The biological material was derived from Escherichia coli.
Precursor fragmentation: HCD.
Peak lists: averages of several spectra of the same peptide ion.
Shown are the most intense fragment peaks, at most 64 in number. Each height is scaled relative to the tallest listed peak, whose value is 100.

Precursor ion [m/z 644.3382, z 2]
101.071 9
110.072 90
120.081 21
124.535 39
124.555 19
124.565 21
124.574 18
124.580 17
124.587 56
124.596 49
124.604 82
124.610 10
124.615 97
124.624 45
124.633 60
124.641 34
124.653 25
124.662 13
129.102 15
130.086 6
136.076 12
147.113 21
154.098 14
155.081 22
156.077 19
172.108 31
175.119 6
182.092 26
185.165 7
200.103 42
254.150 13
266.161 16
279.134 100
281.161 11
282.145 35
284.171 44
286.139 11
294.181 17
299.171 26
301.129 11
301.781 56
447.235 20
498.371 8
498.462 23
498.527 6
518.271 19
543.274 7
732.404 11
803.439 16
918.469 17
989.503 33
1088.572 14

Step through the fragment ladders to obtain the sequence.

Neutral precursor mass: 1286.662 Da, from m/z 644.3382 at charge 2+.

y ladder from the C-terminus, baseline water + proton = 19.018:
y1 147.113: +128.095 = K
y2 284.171: +137.058 = H
y3 447.235: +163.064 = Y
y4 518.271: +71.036 = A
y6 732.404: +214.133 = a gap, perhaps L/I + T
y7 803.439: +71.035 = A
y8 918.469: +115.030 = D
y9 989.503: +71.034 = A
y10 1088.572: +99.069 = V
Spacing between the final y ion and MH+: 199.10 = a gap, perhaps A + Q

Reading the b ions from the N-terminus, with a proton (1.007) as the start:
b2 200.103: +199.096 = a gap, perhaps A + Q
b3 299.171: +99.068 = V

That gives (199.096 Da)VADA(214.133 Da)AYHK; these steps do not settle the rest.

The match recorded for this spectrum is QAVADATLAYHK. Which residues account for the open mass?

199.096 Da is QA, whose residues add up to 199.096.
214.133 Da is TL, whose residues add up to 214.132.
Calculated mass 1286.662 Da; observed 1286.662 Da.

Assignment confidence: 99%
Annotated peaks:
| m/z | ion |
|---|---|
| 110.072 | immonium H |
| 284.171 | y2 |
| 200.103 | b2 |
| 282.145 | b3-NH3 |
| 989.503 | y9 |
| 172.108 | a2 |
| 182.092 | b2-H2O |
| 299.171 | b3 |
| 147.113 | y1 |
| 447.235 | y3 |
| 518.271 | y4 |
| 918.469 | y8 |
| 803.439 | y7 |
| 266.161 | y2-H2O |
| 129.102 | y1-H2O |
| 1088.572 | y10 |
| 136.076 | immonium Y |
| 281.161 | b3-H2O |
| 286.139 | VAD internal |
| 732.404 | y6 |
| 101.071 | a1 |
| 130.086 | y1-NH3 |